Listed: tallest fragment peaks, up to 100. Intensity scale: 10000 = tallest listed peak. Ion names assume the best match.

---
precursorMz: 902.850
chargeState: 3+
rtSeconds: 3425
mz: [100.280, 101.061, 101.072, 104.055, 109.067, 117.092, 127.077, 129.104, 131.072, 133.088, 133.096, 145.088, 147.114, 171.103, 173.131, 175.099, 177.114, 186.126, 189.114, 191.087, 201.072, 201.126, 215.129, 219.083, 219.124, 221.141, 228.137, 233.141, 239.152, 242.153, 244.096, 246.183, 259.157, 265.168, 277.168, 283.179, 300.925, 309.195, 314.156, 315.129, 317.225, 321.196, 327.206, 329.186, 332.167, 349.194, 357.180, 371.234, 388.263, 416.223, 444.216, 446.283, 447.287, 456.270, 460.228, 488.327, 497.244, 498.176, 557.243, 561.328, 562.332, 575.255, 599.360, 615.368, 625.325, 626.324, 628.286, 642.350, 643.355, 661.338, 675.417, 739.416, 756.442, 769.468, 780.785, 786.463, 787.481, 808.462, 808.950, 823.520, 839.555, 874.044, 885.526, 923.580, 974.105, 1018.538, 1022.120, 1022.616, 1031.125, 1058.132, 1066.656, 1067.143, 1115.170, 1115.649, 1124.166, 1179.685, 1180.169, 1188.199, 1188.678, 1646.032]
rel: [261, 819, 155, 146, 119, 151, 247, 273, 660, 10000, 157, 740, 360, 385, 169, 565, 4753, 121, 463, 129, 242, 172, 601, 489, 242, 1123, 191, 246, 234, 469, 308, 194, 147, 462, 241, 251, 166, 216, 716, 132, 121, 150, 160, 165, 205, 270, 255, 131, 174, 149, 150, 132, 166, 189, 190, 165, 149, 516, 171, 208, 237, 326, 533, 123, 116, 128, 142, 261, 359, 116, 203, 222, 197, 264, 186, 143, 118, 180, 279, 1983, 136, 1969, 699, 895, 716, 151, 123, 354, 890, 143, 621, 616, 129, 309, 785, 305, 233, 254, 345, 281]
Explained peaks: 147.114 y1 +K; 246.183 y2 +V; 317.225 y3 +A; 388.263 y4 +A; 839.555 y8; 1646.032 y15; 823.520 y15++; 874.044 y16++ +T; 923.580 y17++ +V; 974.105 y18++ +T; 1031.125 y19++ +N; 1066.656 y20++ +A; 1124.166 y21++ +D; 1188.199 y22++ +Q; 219.083 b2 +MS; 332.167 b3 +I; 460.228 b4 +Q; 575.255 b5 +D; 129.104 y1-H2O; 371.234 y4-NH3; 1022.120 y19-H2O++; 1022.616 y19-NH3++; 1058.132 y20-NH3++; 1115.649 y21-NH3++; 1179.685 y22-NH3++; 201.072 b2-H2O; 314.156 b3-H2O; 557.243 b5-H2O; 628.286 b6-H2O; 191.087 a2; 242.153 internal VAA; 329.186 internal SIQ; 357.180 internal IQD; 416.223 internal NTVT; 444.216 internal SIQD; 101.072 Imm-Q; 104.055 Imm-M
Shortlist:
  MSIQDANTVTPQQLINIRPVVAAVK [firm, 99%]
Chemical formula: C118H204N34O36S; Bond coverage: 14 of 24; Precursor neutral mass: 2705.528 Da

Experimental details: Sample details: material: bacterial cells; medium: meat simulation medium; time: exponential growth phase. The protease here was trypsin. Fragment spectra were generated by HCD and measured on Q Exactive HF-X.